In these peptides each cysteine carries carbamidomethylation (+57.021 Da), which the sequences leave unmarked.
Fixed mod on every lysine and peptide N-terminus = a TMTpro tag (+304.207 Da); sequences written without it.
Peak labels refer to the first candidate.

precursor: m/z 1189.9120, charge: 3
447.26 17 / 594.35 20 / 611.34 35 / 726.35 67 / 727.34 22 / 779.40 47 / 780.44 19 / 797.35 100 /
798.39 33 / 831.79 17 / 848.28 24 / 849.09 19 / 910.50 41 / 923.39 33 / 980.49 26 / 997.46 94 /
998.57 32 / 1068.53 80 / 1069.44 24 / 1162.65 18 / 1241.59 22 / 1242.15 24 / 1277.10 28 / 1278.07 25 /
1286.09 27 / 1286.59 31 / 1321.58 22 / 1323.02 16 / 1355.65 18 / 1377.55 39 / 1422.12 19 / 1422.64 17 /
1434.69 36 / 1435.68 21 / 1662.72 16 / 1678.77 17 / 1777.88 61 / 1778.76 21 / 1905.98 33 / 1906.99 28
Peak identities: 447.26 is b2, 594.35 is b3, 611.34 is y2, 726.35 is y3, 727.34 is y3 iso1, 779.40 is b5, 780.44 is b5 iso1, 797.35 is y4, 798.39 is y4 iso1, 831.79 is y12(2+), 910.50 is y5, 923.39 is b7, 980.49 is b8, 997.46 is y6, 998.57 is y6 iso1, 1068.53 is y7, 1069.44 is y7 iso1, 1162.65 is a10, 1241.59 is b21-18(2+), 1277.10 is b22-18(2+), 1286.59 is b22(2+), 1321.58 is b11, 1323.02 is y21(2+), 1355.65 is y10, 1422.12 is b25(2+), 1434.69 is b12, 1435.68 is b12 iso1, 1662.72 is y12, 1678.77 is b14, 1777.88 is b15, 1778.76 is b15 iso1, 1905.98 is b16, 1906.99 is b16 iso1
Interpretation: AAFGQGSGPIMLDEVQCM(+15.99)GTEASLADCK - 99%
PTMs: oxidation on M18
Formula: C137[13C]14H245N35[15N]4O51S4
Intensity explained: 86%
Bond coverage: 17 of 27
Neutral mass: 3566.714 Da
Order not fixed by the main ion series: A1-A2, G4-Q5, G6-S7, P9-M11, D13-E14, C17-M18, G19-E21, C27-K28

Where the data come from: The sample derives from Macaca mulatta. The sample was digested using trypsin. Analysis was carried out on Orbitrap Fusion. Fragment masses are of low resolution, good to about 0.5 m/z.